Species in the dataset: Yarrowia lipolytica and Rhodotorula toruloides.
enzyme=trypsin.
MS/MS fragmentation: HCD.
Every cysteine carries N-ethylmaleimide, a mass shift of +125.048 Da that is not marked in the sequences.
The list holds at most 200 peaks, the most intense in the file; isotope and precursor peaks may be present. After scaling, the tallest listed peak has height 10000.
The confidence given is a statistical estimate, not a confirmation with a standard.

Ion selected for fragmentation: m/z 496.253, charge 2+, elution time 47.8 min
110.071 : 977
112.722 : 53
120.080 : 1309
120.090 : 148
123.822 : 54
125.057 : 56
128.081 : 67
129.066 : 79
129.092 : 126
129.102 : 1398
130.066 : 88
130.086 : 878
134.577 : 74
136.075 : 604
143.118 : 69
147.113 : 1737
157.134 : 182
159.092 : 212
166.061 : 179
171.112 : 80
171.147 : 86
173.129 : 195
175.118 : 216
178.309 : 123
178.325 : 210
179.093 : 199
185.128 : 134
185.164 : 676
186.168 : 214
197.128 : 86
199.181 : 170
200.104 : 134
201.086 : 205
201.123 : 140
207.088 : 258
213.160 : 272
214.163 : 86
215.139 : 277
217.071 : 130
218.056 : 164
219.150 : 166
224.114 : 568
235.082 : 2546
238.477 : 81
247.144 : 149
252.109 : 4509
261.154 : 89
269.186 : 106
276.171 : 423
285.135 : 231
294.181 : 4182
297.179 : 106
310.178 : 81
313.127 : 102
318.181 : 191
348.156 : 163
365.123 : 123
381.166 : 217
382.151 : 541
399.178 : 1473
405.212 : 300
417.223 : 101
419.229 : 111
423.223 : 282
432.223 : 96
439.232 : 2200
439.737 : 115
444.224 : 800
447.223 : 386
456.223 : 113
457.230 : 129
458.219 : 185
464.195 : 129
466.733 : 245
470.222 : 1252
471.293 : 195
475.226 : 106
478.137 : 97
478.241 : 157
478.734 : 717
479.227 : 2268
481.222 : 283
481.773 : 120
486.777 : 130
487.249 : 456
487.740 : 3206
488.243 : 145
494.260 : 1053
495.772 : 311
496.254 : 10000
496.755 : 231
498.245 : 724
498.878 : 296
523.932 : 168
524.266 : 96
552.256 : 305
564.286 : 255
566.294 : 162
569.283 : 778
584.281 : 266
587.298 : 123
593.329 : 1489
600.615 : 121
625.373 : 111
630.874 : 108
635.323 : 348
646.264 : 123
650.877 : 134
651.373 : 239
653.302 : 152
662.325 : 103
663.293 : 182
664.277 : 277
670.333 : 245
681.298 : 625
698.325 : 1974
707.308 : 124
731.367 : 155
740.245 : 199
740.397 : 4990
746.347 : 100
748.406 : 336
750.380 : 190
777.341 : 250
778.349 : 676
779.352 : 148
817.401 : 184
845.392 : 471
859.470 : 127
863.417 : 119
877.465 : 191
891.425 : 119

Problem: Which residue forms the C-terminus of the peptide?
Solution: K, that is, lysine.

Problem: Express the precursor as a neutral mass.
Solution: The expression (m/z − 1.00728) × 2 evaluates to 990.491 Da.

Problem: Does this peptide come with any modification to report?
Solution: Negative.

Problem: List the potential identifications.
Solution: NHFVAEFK
Chance of being right: 99%
Runners-up: none

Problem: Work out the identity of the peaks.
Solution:
110.071: immonium H
120.080: immonium F
129.102: y1-18
130.086: y1-17
143.118: VA-28 internal
147.113: y1
171.112: VA internal
201.086: AE internal
219.150: FV-28 internal
224.114: a2
235.082: b2-17
247.144: FV internal
252.109: b2
276.171: y2-18
285.135: HF internal
294.181: y2
318.181: FVA internal
348.156: AEF internal
381.166: b3-18
382.151: b3-17
399.178: b3
405.212: y3-18
423.223: y3
439.232: y7(2+)
439.737: y7(2+) 13C
447.223: FVAE internal
481.222: b4-17
487.249: precursor-18(2+)
487.740: precursor-17(2+)
488.243: precursor-17(2+) 13C
494.260: y4
496.254: precursor(2+)
496.755: precursor(2+) 13C
498.245: b4
552.256: b5-17
569.283: b5
593.329: y5
670.333: a6
681.298: b6-17
698.325: b6
740.397: y6
817.401: a7
845.392: b7

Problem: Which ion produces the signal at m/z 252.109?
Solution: m/z 252.109 is labelled b2, which refers to the first 2 residues (NH), charge 1+.